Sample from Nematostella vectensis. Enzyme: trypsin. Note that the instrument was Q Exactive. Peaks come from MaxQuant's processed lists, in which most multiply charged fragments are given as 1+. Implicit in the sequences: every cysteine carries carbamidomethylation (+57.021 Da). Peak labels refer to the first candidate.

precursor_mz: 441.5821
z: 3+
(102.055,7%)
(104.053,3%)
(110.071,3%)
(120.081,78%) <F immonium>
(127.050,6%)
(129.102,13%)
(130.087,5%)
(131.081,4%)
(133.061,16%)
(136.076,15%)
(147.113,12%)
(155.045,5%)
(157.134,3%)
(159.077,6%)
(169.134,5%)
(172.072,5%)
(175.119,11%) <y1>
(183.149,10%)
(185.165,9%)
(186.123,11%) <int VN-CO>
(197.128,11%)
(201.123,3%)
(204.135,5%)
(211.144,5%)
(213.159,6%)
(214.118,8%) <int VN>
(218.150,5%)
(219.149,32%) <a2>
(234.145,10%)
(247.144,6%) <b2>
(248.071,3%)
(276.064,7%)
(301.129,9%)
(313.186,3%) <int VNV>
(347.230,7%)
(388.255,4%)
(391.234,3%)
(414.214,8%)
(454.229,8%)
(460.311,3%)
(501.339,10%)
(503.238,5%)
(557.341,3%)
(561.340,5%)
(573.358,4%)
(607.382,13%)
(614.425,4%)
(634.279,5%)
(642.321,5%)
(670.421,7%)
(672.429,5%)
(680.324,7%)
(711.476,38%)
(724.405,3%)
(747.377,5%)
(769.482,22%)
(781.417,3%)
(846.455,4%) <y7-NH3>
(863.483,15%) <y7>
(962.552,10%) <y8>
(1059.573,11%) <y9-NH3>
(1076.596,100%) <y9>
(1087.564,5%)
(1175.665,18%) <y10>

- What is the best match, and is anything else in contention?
  FVNVVQTFGRR
Posterior probability: 99%

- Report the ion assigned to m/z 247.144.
  Assignment for m/z 247.144: b2, i.e. the first 2 residues (FV), charge 1+.

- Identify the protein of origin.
  Ubiquitin-like domain-containing protein (NEMVEDRAFT_v1g193152, A7SSR0), residues 116 to 126.